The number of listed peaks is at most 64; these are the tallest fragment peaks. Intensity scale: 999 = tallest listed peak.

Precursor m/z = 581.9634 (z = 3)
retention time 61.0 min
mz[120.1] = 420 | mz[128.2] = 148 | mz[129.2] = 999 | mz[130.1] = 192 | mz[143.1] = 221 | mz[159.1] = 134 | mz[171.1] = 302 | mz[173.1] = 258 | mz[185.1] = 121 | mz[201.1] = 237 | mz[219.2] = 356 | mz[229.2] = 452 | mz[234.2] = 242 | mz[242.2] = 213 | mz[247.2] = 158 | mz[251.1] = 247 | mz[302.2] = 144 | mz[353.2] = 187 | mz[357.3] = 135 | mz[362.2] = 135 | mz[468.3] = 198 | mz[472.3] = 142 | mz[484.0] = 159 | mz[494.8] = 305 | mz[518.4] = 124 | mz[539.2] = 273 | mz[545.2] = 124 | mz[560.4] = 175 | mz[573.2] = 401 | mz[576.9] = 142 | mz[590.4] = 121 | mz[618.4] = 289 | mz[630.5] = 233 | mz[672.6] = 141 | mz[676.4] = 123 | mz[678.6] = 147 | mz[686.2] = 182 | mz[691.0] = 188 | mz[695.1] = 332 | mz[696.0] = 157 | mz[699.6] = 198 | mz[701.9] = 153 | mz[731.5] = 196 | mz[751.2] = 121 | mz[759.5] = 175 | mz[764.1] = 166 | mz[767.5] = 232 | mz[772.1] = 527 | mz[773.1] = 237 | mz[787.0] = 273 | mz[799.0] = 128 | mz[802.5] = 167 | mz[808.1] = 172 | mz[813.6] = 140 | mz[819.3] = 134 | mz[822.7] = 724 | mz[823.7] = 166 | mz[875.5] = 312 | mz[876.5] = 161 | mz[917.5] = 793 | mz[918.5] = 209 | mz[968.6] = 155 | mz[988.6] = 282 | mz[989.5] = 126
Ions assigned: [(731.5, "y6"), (875.5, "y8 +GS"), (988.6, "y9 +L"), (494.8, "y9^2"), (630.5, "y12^2 +GDV"), (695.1, "y13^2 +E"), (787.0, "y15^2 +AL"), (822.7, "y16^2 +A"), (171.1, "b2 +VA"), (242.2, "b3 +A"), (229.2, "y2-NH3"), (143.1, "a2"), (876.5, "y8 iso1"), (989.5, "y9 iso1")]
Proposed peptides: {"VAALEGDVLGSYQHGAR with an M+1 precursor": 0.55, "VAALEGDVLGSYQ[+0.9840]HGAR": 0.30, "VAALEGDVLGSYQHGAR[+0.9840]": 0.05}

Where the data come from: Cleaved with trypsin. MS/MS on Orbitrap Fusion, fragmentation by HCD. Expect fragment mass errors of up to 0.5 m/z.